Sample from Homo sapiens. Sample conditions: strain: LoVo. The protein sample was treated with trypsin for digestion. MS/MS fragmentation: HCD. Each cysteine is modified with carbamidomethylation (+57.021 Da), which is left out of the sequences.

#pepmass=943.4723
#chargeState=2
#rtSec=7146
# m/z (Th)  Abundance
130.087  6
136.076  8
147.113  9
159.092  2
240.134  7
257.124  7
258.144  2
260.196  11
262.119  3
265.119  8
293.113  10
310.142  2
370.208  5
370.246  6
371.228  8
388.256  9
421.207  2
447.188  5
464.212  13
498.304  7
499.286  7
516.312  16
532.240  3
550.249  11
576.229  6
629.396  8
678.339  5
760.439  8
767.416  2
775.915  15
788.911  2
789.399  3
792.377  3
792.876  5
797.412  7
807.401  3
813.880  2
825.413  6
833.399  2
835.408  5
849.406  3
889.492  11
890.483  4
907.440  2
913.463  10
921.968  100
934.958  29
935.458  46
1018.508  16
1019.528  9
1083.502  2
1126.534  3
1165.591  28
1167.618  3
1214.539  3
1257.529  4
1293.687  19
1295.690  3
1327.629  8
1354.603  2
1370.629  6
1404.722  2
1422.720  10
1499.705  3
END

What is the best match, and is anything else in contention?
(+43.01)-YEKEKFEEMIQQIK, almost certain, 98%

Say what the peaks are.
p-NH3²⁺ isotope	935.458
p-NH3²⁺	934.958
y9	1165.591
y10	1293.687
y4	516.312
y8	1018.508
y12²⁺	775.915
b3	464.212
y7	889.492
y2	260.196
y11	1422.720
y1	147.113
y3	388.256
y6	760.439
y5	629.396
Y immonium	136.076
y3-NH3	371.228
internal-QQ	257.124
y4-H2O	498.304
internal-EK-H2O	240.134
y4-NH3	499.286
y1-NH3	130.087
b4-NH3	576.229
b10	1370.629
y3-H2O	370.246
b3-NH3	447.188
internal-IQQ	370.208
b9	1257.529
y11-H2O	1404.722
internal-EK	258.144
b12²⁺	813.880

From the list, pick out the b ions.
b3, b9, b10 and b12.

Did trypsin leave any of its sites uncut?
missed=2; after K3 and K5.